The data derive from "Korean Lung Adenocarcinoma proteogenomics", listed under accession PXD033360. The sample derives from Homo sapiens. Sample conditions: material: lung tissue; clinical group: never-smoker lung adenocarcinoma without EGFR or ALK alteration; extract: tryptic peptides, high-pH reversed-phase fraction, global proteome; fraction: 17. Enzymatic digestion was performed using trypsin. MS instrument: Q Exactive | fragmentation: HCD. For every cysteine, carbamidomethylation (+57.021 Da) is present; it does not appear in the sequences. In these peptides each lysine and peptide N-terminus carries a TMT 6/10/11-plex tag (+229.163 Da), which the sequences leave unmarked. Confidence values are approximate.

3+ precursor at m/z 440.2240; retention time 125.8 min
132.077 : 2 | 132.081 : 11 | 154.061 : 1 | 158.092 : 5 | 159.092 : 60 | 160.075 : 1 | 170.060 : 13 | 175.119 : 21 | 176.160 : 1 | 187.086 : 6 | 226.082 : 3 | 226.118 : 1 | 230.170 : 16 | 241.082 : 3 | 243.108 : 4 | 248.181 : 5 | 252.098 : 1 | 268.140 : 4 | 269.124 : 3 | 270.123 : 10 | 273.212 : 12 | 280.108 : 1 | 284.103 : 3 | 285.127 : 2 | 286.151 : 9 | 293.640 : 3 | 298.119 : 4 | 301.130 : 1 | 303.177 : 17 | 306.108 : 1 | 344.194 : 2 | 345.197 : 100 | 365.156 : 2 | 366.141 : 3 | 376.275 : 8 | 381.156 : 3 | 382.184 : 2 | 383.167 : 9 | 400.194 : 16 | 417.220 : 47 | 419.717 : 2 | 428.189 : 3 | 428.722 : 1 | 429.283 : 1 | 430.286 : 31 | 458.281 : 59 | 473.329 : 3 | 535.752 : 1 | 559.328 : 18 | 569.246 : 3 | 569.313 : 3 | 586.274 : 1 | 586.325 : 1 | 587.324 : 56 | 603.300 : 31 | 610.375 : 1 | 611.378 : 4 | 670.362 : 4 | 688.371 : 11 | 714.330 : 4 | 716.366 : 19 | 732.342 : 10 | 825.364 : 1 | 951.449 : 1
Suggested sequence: DLEEWNQR, probability 99%
PTMs: only the fixed ones
Chemical formula: C54[13C]4H88N15[15N]O19
Precursor error: -1.1 ppm
Bond coverage: 7 of 7
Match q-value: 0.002
Source protein: Clathrin light chain B (CLTB, P09497)
Measured neutral mass: 1317.650 Da
Labelled peaks:
| m/z | ion |
|---|---|
| 345.20 | b1 |
| 159.09 | W immonium |
| 458.28 | b2 |
| 587.32 | b3 |
| 417.22 | y3 |
| 603.30 | y4 |
| 430.29 | a2 |
| 175.12 | y1 |
| 716.37 | b4 |
| 559.33 | a3 |
| 303.18 | y2 |
| 400.19 | y3-NH3 |
| 230.17 | tag ion |
| 688.37 | a4 |
| 732.34 | y5 |
| 286.15 | y2-NH3 |
| 158.09 | y1-NH3 |
| 714.33 | y5-H2O |
| 243.11 | internal-NQ |
| 293.64 | y4-NH3++ |
| 569.31 | b3-H2O |
| 586.27 | y4-NH3 |
| 301.13 | internal-WN |